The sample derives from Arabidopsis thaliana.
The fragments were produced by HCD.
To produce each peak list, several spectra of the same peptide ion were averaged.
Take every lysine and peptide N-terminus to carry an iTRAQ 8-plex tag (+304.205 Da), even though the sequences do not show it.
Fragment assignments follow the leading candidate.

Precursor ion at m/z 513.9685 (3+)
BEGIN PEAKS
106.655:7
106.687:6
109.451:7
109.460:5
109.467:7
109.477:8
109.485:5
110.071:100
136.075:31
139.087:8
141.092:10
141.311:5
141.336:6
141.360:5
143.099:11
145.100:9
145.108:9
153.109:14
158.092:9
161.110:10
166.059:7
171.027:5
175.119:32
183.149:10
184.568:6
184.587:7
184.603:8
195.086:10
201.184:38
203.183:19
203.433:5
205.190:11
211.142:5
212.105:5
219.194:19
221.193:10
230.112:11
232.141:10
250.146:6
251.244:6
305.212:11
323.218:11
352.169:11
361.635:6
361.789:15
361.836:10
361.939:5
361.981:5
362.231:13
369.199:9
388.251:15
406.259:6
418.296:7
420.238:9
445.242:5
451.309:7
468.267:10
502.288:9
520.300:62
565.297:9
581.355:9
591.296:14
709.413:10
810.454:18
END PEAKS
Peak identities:
y1 +R 175.119
y2 +G 232.141
y3 +H 369.199
y4 +V 468.267
y5 +I 581.355
y6 +Q 709.413
y7 +T 810.454
b1 +T 406.259
b2 +N 520.300
y1-NH3 158.092
y3-NH3 352.169
b2-H2O 502.288
immonium H 110.071
whole tag 305.212
Suggested sequence: TNPLTQIVHGR
Match confidence: 0.99
Close rivals: none
Mods: only the fixed ones | Explained intensity: 39% | Bond coverage: 9 of 10 | Protein match: DNA-directed RNA polymerase subunit beta (rpoB, P50546) | Order taken from the database: P3-L4